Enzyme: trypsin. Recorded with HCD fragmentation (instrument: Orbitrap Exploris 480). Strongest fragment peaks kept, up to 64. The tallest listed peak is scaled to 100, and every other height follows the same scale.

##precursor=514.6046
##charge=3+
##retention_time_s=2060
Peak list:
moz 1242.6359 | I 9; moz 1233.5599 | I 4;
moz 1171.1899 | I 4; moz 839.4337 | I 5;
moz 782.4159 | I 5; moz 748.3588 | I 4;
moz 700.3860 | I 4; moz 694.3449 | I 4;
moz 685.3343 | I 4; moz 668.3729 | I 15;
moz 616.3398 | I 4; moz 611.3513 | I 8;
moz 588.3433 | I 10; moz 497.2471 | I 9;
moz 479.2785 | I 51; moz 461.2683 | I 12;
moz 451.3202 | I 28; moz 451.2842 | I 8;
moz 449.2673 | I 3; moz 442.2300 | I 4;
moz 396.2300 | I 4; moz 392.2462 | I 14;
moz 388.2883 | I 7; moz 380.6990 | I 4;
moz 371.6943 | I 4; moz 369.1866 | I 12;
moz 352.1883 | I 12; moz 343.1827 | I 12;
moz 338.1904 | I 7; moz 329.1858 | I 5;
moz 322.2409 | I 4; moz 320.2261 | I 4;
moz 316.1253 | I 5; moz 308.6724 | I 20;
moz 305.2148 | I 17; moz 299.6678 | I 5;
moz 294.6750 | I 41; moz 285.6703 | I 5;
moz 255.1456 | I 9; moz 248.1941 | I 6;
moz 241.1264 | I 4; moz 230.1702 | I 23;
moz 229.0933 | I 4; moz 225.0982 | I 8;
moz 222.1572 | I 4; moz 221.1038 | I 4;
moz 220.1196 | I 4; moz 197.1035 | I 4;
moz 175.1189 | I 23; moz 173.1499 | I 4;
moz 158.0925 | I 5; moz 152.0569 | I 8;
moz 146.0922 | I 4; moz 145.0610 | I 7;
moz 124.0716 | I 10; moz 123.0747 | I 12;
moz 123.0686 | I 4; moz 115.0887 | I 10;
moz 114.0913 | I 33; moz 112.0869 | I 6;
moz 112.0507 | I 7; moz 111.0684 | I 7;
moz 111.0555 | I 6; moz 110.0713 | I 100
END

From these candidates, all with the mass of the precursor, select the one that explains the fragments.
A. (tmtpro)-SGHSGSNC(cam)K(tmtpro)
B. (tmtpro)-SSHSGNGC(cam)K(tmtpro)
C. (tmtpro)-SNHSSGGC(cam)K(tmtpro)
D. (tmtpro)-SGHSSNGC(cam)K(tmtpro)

Select B ((tmtpro)-SSHSGNGC(cam)K(tmtpro)).

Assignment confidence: confident
Interpreted peaks: 110.0713 is immonium H, 145.0610 is int(SG), 197.1035 is int(SH-CO), 225.0982 is int(SH), 229.0933 is int(GNG), 299.6678 is b3-H2O(2+), 305.2148 is intact tag, 308.6724 is b3(2+), 316.1253 is int(SGNG), 343.1827 is b4-H2O(2+), 352.1883 is b4(2+), 371.6943 is b5-H2O(2+), 380.6990 is b5(2+), 392.2462 is b1, 451.2842 is a2, 451.3202 is y1, 461.2683 is b2-H2O, 479.2785 is b2, 588.3433 is a3, 611.3513 is y2, 616.3398 is b3, 668.3729 is y3, 782.4159 is y4, 839.4337 is y5